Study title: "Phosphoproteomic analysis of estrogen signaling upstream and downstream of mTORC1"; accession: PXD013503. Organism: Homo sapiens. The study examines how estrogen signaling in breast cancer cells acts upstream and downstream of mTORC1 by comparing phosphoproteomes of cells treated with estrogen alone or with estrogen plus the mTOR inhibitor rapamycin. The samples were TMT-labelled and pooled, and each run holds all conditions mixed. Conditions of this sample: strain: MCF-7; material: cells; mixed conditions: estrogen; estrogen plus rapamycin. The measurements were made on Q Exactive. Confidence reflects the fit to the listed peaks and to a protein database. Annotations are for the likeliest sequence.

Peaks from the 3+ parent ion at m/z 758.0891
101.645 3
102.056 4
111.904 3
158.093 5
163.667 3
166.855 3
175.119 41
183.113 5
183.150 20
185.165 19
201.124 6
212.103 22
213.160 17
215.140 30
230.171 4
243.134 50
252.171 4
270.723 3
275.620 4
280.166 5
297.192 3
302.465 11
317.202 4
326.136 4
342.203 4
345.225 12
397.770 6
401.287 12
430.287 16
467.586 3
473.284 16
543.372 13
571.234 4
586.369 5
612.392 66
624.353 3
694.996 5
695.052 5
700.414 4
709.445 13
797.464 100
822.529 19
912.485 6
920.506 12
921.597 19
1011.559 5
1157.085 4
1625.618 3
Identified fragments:
797.46	y7
612.39	b4-98
243.13	internal LE
175.12	y1
215.14	internal LE-28
212.10	internal PN
185.17	internal LV-28
921.60	b7-98
822.53	b6-98
213.16	internal LV
430.29	b2
473.28	y4
709.45	b5-98
543.37	b3
920.51	b6
345.23	y3
912.49	y8
586.37	y5
1011.56	y9
158.09	y1-17
700.41	y6
102.06	immonium E
230.17	cleaved tag
342.20	internal VLE
317.20	b1
Proposed peptides:
- [TMT6plex]-SLLS[Phospho]PLVLEVDPNIQAVR [high]
Modified residues: a TMT 6/10/11-plex tag on the N-terminus and phosphorylation on S4
Molecular formula: C96[13C]4H172N24[15N]O32P
Calculated monoisotopic mass: 2271.2442 Da
Matched intensity: 81%
From protein: Keratin, type II cytoskeletal 8 (KRT8, P05787)
Residues: 71-88
Precursor neutral mass: 2271.245 Da